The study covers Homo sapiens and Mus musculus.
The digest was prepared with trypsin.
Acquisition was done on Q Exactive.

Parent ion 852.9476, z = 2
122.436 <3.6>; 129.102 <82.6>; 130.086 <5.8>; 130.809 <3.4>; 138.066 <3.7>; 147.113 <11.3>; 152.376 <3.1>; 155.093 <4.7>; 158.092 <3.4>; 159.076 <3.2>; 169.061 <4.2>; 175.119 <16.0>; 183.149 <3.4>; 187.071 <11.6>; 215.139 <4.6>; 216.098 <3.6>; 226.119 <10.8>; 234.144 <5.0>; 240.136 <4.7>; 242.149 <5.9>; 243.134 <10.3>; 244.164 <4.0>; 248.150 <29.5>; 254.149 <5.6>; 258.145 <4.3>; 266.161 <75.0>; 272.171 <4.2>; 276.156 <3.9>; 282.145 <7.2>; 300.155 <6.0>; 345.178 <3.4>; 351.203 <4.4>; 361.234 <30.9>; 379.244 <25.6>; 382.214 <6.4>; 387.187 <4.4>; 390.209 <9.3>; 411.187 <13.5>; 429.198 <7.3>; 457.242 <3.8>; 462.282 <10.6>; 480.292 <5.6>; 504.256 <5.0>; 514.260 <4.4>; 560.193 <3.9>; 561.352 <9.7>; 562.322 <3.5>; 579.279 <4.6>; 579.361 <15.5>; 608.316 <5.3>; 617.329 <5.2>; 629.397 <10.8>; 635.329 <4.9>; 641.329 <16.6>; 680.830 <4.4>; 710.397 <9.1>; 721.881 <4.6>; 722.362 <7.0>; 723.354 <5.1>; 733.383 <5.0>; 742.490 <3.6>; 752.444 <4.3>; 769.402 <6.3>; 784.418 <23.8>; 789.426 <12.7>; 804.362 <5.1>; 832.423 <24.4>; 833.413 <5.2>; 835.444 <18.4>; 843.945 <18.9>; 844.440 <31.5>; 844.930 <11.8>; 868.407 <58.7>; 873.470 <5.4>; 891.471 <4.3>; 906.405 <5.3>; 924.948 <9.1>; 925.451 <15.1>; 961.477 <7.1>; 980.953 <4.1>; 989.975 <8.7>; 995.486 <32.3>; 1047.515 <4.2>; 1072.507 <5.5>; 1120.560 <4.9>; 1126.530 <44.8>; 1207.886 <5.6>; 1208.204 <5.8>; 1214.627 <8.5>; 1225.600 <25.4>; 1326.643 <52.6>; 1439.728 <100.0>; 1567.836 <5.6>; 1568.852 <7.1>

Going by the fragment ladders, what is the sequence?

The precursor appears at m/z 852.9476 with charge 2+; its neutral mass is 1703.881 Da.

y series, read from the C-terminus, starting from water plus a proton (19.018):
y1 175.119: +156.101 = R
y ion 390.209: +215.090 = a gap that may be N + T, or Q + S (this step gives no order)
y ion 504.256: +114.047 = N
y ion 617.329: +113.073 = L/I
y ion 832.423: +215.094 = a gap that may be N + T, or Q + S (this step gives no order)
y ion 995.486: +163.063 = Y
y ion 1126.530: +131.044 = M
y ion 1225.600: +99.070 = V
y ion 1326.643: +101.043 = T
y ion 1439.728: +113.085 = L/I
y ion 1567.836: +128.108 = K
Remainder from the last y ion to MH+: 137.05 = H

b ladder as read from the N-terminus, with a proton (1.007) as the base:
b2 266.161: +265.154 = a gap that may be H + K (this step gives no order)
b3 379.244: +113.083 = L/I
b4 480.292: +101.048 = T
b5 579.361: +99.069 = V
b6 710.397: +131.036 = M
b7 873.470: +163.073 = Y

These steps get as far as HKLTVMY(215.094 Da)LN(215.090 Da)R, leaving the gaps open. Read L as L or I.

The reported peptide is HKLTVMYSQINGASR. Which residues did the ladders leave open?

215.094: SQ, 215.091 by calculation
215.090: GAS, 215.091 by calculation
Calculated mass 1703.878 Da; observed 1703.881 Da.

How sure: very strong, 99%
Peaks accounted for:
  158.092 y1-NH3
  159.076 AS internal
  175.119 y1
  215.139 LT internal
  216.098 SQ internal
  242.149 QI internal
  248.150 b2-H2O
  266.161 b2
  361.234 b3-H2O
  379.244 b3
  390.209 y4
  462.282 b4-H2O
  480.292 b4
  504.256 y5
  561.352 b5-H2O
  579.361 b5
  617.329 y6
  710.397 b6
  722.362 b13²⁺
  784.418 y14²⁺
  832.423 y8
  843.945 prec-H2O²⁺
  844.440 prec-NH3²⁺
  873.470 b7
  995.486 y9
  1126.530 y10
  1225.600 y11
  1326.643 y12
  1439.728 y13
  1567.836 y14
  1568.852 y14+i